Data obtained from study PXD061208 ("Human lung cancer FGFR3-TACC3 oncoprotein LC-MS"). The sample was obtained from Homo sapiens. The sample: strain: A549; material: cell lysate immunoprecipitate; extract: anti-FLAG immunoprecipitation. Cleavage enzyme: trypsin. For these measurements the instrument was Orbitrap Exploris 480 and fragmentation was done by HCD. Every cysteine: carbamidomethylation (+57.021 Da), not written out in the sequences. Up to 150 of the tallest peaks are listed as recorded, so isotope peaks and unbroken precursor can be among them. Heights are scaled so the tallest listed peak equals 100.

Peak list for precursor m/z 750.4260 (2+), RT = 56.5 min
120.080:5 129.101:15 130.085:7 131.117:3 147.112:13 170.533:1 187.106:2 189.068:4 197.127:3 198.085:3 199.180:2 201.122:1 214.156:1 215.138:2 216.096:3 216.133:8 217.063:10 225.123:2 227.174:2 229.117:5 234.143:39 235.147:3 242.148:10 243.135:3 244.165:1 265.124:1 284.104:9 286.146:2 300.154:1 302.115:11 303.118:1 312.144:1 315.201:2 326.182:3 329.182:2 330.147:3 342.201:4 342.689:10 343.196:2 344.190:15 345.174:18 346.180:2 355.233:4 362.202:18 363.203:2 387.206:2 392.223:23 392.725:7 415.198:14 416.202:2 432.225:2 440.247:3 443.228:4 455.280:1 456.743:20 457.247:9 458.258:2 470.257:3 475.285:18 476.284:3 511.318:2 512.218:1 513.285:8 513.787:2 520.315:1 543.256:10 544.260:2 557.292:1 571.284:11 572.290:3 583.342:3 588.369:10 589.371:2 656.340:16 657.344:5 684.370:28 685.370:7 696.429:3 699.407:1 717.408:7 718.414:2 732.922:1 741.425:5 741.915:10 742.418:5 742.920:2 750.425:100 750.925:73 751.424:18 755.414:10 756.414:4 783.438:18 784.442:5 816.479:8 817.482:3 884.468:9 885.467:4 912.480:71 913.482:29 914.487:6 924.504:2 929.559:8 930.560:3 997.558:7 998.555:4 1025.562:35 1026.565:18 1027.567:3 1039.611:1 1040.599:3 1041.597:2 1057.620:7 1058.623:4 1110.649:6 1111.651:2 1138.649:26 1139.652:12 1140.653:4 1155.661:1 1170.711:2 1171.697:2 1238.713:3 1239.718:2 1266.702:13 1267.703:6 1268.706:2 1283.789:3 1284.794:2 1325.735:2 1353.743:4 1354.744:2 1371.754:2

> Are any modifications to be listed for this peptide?
Yes, this peptide has oxidation on M1 and dehydration on S2.

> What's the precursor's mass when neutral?
Neutral mass: 1498.837 Da; formula: (m/z − 1.00728) × 2.

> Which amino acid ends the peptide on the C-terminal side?
Lysine, written K.

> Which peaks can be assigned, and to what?
y1 147.112
y2 234.143
y3 362.202
y4 475.285
y5 588.369
y6 717.408
y7 816.479
y8 929.559
y9 1057.620
y10 1170.711
y11 1283.789
b2 217.063
b3 330.147
b4 443.228
b5 571.284
b6 684.370
b7 783.438
b8 912.480
b9 1025.562
b10 1138.649
b11 1266.702
b12 1353.743
y1-H2O 129.101
y1-NH3 130.085
y2-H2O 216.133
y3-H2O 344.190
y3-NH3 345.174
y4-NH3 458.258
y6-H2O 699.407
y9-H2O 1039.611
y9-NH3 1040.599
a2 189.068
a10 1110.649
a11 1238.713
a12 1325.735
parent-H2O²⁺ 741.425
parent-NH3²⁺ 741.915
parent²⁺ 750.425
int. QS-H2O 198.085
int. LL-CO 199.180
int. VE-CO 201.122
int. LQ-CO 214.156
int. EI-CO 215.138
int. QS 216.096
int. EI-H2O 225.123
int. LL 227.174
int. VE 229.117
int. LQ 242.148
int. EI 243.135
int. LQS 329.182
int. LVE 342.201
int. LLQ 355.233
int. QLVE 470.257
y2 13C 235.147
y3-NH3 13C 346.180
y3 13C 363.203
y4 13C 476.284
b5 13C 572.290
y5 13C 589.371
b6 13C 685.370
y6 13C 718.414
parent-NH3²⁺ 13C 742.418
parent-NH3²⁺ 13C2 742.920
parent²⁺ 13C 750.925
parent²⁺ 13C2 751.424
b7 13C 784.442
y7 13C 817.482
b8 13C 913.482
b8 13C2 914.487
y8 13C 930.560
b9 13C 1026.565
b9 13C2 1027.567
y9-NH3 13C 1041.597
y9 13C 1058.623
a10 13C 1111.651
b10 13C 1139.652
b10 13C2 1140.653
a11 13C 1239.718
b11 13C 1267.703
b11 13C2 1268.706
y11 13C 1284.794
b12 13C 1354.744

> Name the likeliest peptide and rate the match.
M[Oxidation]S[Dehydrated]LLQLVEILQSK, 90%